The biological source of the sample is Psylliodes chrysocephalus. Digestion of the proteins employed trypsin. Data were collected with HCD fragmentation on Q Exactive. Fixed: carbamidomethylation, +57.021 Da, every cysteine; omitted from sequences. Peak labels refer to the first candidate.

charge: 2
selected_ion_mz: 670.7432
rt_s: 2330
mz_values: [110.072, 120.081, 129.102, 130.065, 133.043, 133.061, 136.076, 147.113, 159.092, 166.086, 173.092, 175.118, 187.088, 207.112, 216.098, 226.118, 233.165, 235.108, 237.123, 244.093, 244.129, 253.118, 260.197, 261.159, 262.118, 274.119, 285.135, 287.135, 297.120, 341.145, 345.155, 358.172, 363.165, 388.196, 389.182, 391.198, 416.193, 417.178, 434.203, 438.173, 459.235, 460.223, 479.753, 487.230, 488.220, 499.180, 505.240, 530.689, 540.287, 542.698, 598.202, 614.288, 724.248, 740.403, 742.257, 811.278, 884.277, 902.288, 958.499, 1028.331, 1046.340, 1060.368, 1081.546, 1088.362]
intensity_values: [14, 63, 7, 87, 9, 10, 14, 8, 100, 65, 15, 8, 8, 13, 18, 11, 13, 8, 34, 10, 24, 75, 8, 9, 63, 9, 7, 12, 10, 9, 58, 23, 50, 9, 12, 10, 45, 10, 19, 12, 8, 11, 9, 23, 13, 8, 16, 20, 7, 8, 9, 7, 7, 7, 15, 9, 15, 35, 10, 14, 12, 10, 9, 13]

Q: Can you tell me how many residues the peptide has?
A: Length: 11 residues.

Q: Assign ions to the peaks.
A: 166.086 -> y1; 253.118 -> y2; 244.093 -> b2; 438.173 -> b4; 598.202 -> b5; 742.257 -> b7; 902.288 -> b8; 1088.362 -> b9; 235.108 -> y2-18; 724.248 -> b7-18; 884.277 -> b8-18; 216.098 -> a2; 1060.368 -> a9; 110.072 -> imm. H; 120.081 -> imm. F; 133.043 -> imm. C(cam); 159.092 -> imm. W

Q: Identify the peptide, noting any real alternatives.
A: DQGHCGSCWSF [very strong]

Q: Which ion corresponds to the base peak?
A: m/z 159.092 is labelled imm. W, which refers to the immonium ion of tryptophan.

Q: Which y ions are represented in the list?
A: y1 and y2.

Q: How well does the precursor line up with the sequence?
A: The calculated m/z is 670.7428, so the error is +0.6 ppm.